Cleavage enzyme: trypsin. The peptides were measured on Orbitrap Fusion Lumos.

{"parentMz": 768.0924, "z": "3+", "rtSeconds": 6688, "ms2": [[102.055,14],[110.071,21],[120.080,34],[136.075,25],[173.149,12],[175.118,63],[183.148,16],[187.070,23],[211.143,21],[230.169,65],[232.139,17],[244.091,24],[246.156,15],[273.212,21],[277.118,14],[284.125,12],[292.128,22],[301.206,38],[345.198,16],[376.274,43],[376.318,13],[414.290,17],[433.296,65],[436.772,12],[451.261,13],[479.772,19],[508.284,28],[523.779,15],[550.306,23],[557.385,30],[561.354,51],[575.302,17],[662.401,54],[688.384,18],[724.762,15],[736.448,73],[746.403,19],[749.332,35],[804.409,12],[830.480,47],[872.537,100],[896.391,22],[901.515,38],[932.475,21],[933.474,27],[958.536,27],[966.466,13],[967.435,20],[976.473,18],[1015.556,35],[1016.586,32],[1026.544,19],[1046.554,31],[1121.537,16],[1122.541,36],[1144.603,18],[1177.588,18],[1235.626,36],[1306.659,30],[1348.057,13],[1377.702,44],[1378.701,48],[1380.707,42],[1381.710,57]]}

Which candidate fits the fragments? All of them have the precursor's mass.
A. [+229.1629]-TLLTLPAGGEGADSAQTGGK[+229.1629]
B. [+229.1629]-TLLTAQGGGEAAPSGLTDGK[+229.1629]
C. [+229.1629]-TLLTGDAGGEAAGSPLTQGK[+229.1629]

Answer: C
The number of matched b and y ions is 4 for A, 3 for B and 13 for C.

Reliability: confident, 99%
Ions assigned: 102.055 imm. E, 230.169 intact tag, 244.091 internal-GDA, 376.274 y1, 433.296 y2, 436.772 y6(2+), 557.385 b3, 561.354 y3, 662.401 y4, 830.480 b6, 872.537 y6, 901.515 b7, 958.536 b8, 1015.556 b9, 1016.586 y8, 1144.603 b10